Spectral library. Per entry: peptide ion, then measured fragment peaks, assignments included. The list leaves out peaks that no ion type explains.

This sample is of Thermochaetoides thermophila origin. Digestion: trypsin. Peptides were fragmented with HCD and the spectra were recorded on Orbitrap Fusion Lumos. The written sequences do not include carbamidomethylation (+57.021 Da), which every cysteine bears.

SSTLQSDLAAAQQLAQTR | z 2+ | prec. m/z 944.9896
(187.144 5.9) <internal TL-CO>
(197.128 2.5) <internal TL-H2O>
(215.139 6.2) <internal TL>
(216.098 4.3) <internal QS>
(242.150 6.9) <internal LQ>
(258.108 34.9) <b3-H2O+>
(276.119 16.5) <b3+>
(276.167 12.1) <y2+>
(313.114 3.8) <internal QSD-H2O>
(316.151 3.1) <internal SDL>
(325.187 6.9) <internal TLQ-H2O>
(331.125 7.9) <internal QSD>
(343.197 7.1) <internal TLQ>
(361.207 3.3) <a4+>
(371.192 19.8) <b4-H2O+>
(389.203 10.2) <b4+>
(404.225 14.5) <y3+>
(430.229 2.8) <internal STLQ>
(444.208 5.7) <internal LQSD>
(475.262 24.4) <y4+>
(499.251 2.6) <b5-H2O+>
(517.261 4.8) <b5+>
(588.345 14.7) <y5+>
(699.373 3.7) <y6-NH3+>
(701.309 4.5) <b7-H2O+>
(716.404 19.9) <y6+>
(719.321 3.3) <b7+>
(827.441 2.9) <y7-NH3+>
(832.409 3.7) <b8+>
(844.462 33.4) <y7+>
(885.436 5.2) <b9-H2O+>
(898.469 3.2) <y8-NH3+>
(903.440 3.7) <b9+>
(915.499 63.1) <y8+>
(974.474 3.1) <b10+>
(986.536 100.0) <y9+>
(1040.546 4.0) <y10-NH3+>
(1057.573 84.5) <y10+>
(1170.656 41.1) <y11+>
(1268.662 2.7) <y12-NH3+>
(1285.684 39.0) <y12+>
(1354.708 4.9) <y13-H2O+>
(1372.715 90.8) <y13+>
(1482.760 8.3) <y14-H2O+>
(1483.749 11.1) <y14-NH3+>
(1500.773 37.0) <y14+>
(1613.850 3.4) <y15+>
Certainty: 99%

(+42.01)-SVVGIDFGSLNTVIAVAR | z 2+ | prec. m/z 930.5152
(211.107 37.1) <b2-H2O+>
(229.118 20.9) <b2+>
(246.156 21.6) <y2+>
(286.140 5.9) <internal GID>
(300.191 9.6) <a3+>
(328.186 56.9) <b3+>
(345.224 7.1) <y3+>
(385.208 100.0) <b4+>
(416.262 18.7) <y4+>
(498.291 21.7) <b5+>
(529.344 11.5) <y5+>
(843.503 15.7) <y8+>
(956.590 9.6) <y9+>
(1043.616 13.4) <y10+>
(1100.641 33.0) <y11+>
(1247.714 13.5) <y12+>
(1362.737 23.1) <y13+>
Certainty: 99%

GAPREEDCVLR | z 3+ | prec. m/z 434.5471
(254.160 3.7) <internal PR>
(271.176 5.6) <y2-NH3+>
(274.154 2.3) <y4++>
(288.202 30.0) <y2+>
(383.205 2.6) <internal PRE>
(387.271 15.9) <y3+>
(391.860 2.6) <y9+++>
(512.246 4.4) <internal PREE>
(538.760 4.5) <y8++>
(547.302 16.9) <y4+>
(578.282 7.1) <y9-H2O++>
(578.778 10.8) <y9-NH3++>
(587.287 100.0) <y9++>
(627.272 19.7) <internal PREED>
(640.309 1.9) <b6+>
(662.329 5.8) <y5+>
(755.332 4.1) <b7+>
(787.304 5.8) <internal PREEDC>
(791.371 2.8) <y6+>
(920.416 3.6) <y7+>
Certainty: 99%

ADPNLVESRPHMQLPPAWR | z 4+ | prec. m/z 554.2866
(184.108 6.4) <internal PN-CO>
(187.071 30.8) <b2+>
(200.139 8.3) <internal NL-CO>
(212.103 49.1) <internal PN>
(228.134 7.6) <internal NL>
(265.148 4.2) <y4++>
(313.674 53.0) <y5++>
(325.187 23.9) <internal PNL>
(379.234 5.2) <internal LPPA>
(424.255 6.5) <internal PNLV>
(432.235 5.0) <y3+>
(492.593 4.8) <y12+++>
(507.770 13.1) <y17++++>
(508.021 12.8) <y17++++ M+1>
(529.288 56.9) <y4+>
(568.630 4.5) <y14+++>
(568.968 5.1) <y14+++ M+1>
(626.341 100.0) <y5+>
(644.339 11.0) <y16+++>
(676.691 35.8) <y17+++>
(677.025 49.4) <y17+++ M+1>
(738.387 29.2) <y12++>
(739.423 9.4) <y6+>
(794.901 4.6) <b14++>
(802.909 45.0) <y13++>
(852.442 54.4) <y14++>
(867.483 6.6) <y7+>
(908.984 38.8) <y15++>
(965.462 4.4) <b9-NH3+>
(966.006 32.6) <y16++>
Certainty: 99%